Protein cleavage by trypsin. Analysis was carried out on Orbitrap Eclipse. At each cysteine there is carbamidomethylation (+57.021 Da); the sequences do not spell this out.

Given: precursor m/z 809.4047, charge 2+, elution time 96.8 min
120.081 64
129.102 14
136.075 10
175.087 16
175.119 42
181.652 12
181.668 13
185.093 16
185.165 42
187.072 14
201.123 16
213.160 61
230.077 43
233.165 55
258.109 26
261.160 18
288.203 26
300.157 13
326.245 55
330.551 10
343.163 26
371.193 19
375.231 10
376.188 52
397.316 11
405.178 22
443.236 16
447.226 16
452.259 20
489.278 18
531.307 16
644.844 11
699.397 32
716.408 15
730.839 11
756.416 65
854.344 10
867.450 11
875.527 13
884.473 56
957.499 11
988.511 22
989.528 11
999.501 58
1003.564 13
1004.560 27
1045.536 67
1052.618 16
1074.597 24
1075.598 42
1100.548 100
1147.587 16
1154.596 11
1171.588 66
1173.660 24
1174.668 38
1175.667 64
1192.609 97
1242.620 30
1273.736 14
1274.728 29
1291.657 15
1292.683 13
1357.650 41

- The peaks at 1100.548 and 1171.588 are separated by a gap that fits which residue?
  The peaks are 71.040 apart, matching alanine (A) with residue mass 71.037.

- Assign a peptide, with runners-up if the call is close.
  1. FLDAATDQGPAGWLR [confident]

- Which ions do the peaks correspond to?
  y1 +R 175.119, y2 +L 288.203, y4 +GW 531.307, y6 +PA 699.397, y7 +G 756.416, y8 +Q 884.473, y9 +D 999.501, y10 +T 1100.548, y11 +A 1171.588, y12 +A 1242.620, y13 +D 1357.650, b2 +FL 261.160, b3 +D 376.188, b4 +A 447.226, y8-17 867.450, a2 233.165, int. DA 187.072, int. DAA 258.109, int. LDA 300.157, int. LDAA 371.193, imm. F 120.081

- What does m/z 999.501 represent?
  m/z 999.501 is due to y9, that is, the last 9 residues (DQGPAGWLR), charge 1+.